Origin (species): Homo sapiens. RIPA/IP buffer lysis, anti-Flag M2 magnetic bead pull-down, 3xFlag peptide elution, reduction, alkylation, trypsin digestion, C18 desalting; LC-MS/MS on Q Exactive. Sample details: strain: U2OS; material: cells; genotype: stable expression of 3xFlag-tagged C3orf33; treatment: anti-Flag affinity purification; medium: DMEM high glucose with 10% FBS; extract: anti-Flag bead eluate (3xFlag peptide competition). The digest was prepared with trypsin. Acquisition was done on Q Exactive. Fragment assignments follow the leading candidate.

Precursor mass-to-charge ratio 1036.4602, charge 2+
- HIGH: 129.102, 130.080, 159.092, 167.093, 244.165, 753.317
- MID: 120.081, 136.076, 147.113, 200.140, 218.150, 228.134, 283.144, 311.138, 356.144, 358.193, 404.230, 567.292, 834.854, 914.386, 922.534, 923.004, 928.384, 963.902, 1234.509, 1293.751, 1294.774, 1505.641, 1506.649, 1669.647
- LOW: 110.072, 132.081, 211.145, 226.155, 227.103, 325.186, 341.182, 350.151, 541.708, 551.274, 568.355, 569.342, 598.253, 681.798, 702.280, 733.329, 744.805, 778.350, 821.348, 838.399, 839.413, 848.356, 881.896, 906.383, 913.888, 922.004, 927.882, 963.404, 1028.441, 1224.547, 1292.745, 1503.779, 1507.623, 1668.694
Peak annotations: 147.113 (y(1) +K) | 218.150 (y(2) +A) | 404.230 (y(3) +W) | 567.292 (y(4) +Y) | 838.399 (y(7) +GVD) | 1224.547 (y(10) +RDD) | 311.138 (b(2) +YF) | 733.329 (b(5) +LH[+57.0215]D) | 848.356 (b(6) +D) | 1234.509 (b(9) +RDD) | 1505.641 (b(12) +GVD) | 753.317 (b(12)(2+)) | 1668.694 (b(13) +Y) | 834.854 (b(13)(2+)) | 927.882 (b(14)(2+) +W) | 963.404 (b(15)(2+) +A) | 129.102 (y(1)-18) | 200.140 (y(2)-18) | 744.805 (b(12)-17(2+)) | 283.144 (a(2)) | 350.151 (int(YW)) | 110.072 (immonium H) | 120.081 (immonium F) | 136.076 (immonium Y) | 159.092 (immonium W) | 928.384 (b(14)(2+) 13C) | 963.902 (b(15)(2+) 13C) | 1506.649 (b(12) 13C)
Top hit: YFLH[+57.0215]DDRDDGVDYWAK (likely)
Precursor neutral mass: 2070.906 Da